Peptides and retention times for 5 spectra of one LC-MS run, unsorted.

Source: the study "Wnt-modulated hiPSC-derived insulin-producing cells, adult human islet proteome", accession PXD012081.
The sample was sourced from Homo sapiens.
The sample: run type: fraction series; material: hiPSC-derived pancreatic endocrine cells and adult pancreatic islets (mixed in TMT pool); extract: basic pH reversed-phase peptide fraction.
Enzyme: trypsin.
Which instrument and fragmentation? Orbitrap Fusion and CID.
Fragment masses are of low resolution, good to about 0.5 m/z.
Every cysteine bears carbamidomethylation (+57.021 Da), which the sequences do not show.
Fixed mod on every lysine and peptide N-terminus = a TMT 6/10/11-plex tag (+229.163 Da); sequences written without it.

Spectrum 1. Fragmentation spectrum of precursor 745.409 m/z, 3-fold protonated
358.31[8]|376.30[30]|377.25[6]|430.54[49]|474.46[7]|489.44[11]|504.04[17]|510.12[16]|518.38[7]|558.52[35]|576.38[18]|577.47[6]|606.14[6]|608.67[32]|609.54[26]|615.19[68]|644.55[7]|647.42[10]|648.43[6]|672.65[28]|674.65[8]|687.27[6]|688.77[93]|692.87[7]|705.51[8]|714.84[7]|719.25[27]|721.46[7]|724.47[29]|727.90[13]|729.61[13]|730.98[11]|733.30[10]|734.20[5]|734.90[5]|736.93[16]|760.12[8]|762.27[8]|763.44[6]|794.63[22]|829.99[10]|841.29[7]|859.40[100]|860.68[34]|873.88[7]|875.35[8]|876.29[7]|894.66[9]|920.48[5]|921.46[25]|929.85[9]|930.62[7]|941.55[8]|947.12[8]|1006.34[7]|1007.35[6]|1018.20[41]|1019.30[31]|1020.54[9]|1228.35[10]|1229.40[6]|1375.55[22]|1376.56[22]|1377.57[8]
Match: LAQM(+15.99)EEAPLFPGESIK [99%]
Fragment matches:
358.31  y1-H2O+
376.30  y1+
377.25  y1+ isotope
430.54  y6++
489.44  y2+
504.04  y7++
558.52  b8++
576.38  y3+
577.47  y3+ isotope
608.67  y9++
615.19  b9++
644.55  y10++
688.77  b10++
705.51  y4+
727.90  b11-H2O++
736.93  b11++
762.27  y5+
829.99  b13++
859.40  y6+
929.85  b15++
1006.34  y7+
1007.35  y7+ isotope
1018.20  b7+
1019.30  b7+ isotope
1228.35  b9+
1229.40  b9+ isotope
1375.55  b10+
1376.56  b10+ isotope
RT: 137.5 min

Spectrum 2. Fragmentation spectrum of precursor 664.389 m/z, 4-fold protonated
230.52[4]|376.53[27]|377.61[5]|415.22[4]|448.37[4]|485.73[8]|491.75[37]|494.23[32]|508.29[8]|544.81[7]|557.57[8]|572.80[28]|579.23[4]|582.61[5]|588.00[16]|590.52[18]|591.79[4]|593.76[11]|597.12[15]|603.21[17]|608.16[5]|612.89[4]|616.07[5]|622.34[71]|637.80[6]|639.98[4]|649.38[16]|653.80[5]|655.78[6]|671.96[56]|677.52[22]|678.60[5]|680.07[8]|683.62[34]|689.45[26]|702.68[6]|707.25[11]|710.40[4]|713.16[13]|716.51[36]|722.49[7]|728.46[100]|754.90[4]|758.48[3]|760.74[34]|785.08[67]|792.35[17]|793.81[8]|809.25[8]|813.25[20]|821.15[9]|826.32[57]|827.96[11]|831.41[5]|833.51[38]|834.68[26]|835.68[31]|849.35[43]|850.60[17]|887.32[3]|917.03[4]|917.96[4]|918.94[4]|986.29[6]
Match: GLQKEEVVLLTHGDSVDK [99%]
Fragment matches:
376.53  y1+
377.61  y1+ isotope
508.29  b5++
572.80  b6++
590.52  y3+
677.52  y4+
678.60  y4+ isotope
689.45  b15+++
707.25  y11++
760.74  b17+++
792.35  y5+
821.15  y13++
826.32  b11-H2O++
849.35  y6+
RT: 103.4 min

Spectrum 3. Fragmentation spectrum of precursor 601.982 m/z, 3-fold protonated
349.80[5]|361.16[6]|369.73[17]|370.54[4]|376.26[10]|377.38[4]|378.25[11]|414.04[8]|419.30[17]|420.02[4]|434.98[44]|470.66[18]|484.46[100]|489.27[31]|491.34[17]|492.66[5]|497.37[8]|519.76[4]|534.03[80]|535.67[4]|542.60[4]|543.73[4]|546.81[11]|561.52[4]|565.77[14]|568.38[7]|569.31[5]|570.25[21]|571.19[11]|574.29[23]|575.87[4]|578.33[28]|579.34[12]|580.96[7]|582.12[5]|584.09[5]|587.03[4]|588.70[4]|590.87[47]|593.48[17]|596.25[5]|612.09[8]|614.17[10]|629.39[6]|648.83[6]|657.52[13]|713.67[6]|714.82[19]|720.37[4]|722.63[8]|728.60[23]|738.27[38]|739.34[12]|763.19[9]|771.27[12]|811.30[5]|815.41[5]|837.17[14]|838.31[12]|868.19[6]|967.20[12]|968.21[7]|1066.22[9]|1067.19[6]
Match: HTEDVGVVCSDK [99%]
Fragment matches:
369.73  y4++
376.26  y1+
419.30  y5++
434.98  b6++
484.46  b7++
491.34  y2+
497.37  y7++
534.03  b8++
546.81  y8++
578.33  y3+
579.34  y3+ isotope
614.17  b9++
657.52  b10++
714.82  b11++
720.37  y4-H2O+
738.27  y4+
739.34  y4+ isotope
811.30  b5+
837.17  y5+
RT: 23.1 min

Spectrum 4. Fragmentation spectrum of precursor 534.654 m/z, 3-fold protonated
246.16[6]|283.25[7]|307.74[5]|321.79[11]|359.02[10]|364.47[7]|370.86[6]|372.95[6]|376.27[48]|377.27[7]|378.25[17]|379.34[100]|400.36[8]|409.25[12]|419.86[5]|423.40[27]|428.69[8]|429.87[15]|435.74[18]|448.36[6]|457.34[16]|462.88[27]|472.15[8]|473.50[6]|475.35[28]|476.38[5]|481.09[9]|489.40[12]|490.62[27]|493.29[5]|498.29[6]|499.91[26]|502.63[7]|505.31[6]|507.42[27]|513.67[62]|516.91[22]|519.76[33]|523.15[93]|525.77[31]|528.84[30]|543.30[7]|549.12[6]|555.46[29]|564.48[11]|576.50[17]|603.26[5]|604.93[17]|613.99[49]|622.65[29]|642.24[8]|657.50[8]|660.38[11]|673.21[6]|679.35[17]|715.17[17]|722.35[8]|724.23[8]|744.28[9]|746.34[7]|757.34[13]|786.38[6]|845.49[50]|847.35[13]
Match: M(+15.99)QHITGLTVK [99%]
Fragment matches:
321.79  b3++
376.27  y1+
378.25  b4++
428.69  b5++
457.34  b6++ or y2-H2O+
475.35  y2+
476.38  y2+ isotope
481.09  y7++
505.31  b2+
513.67  b7++
528.84  prec-H2O+++
555.46  b8-H2O++
564.48  b8++
576.50  y3+
642.24  b3+
RT: 36.9 min

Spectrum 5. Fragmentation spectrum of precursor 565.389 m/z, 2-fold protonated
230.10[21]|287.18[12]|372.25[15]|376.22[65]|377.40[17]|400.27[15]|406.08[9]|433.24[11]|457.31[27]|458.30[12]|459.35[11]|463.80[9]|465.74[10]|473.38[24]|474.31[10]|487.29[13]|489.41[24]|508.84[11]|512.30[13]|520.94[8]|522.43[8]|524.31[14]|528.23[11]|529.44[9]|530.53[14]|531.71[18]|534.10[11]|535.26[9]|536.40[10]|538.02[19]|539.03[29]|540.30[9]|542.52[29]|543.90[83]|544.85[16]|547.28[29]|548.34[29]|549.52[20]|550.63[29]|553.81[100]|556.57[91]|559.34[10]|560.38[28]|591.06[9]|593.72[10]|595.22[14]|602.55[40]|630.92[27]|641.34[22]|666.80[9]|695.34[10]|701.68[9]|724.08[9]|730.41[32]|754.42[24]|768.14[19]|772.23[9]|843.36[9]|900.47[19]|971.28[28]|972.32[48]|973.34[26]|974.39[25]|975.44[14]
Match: GLGIAIK [98%]
Fragment matches:
287.18  b1+
372.25  a2+
376.22  y1+
377.40  y1+ isotope
400.27  b2+
457.31  b3+
489.41  y2+
556.57  prec-H2O++
560.38  y3+
641.34  b5+
730.41  y5+
754.42  b6+
RT: 85.7 min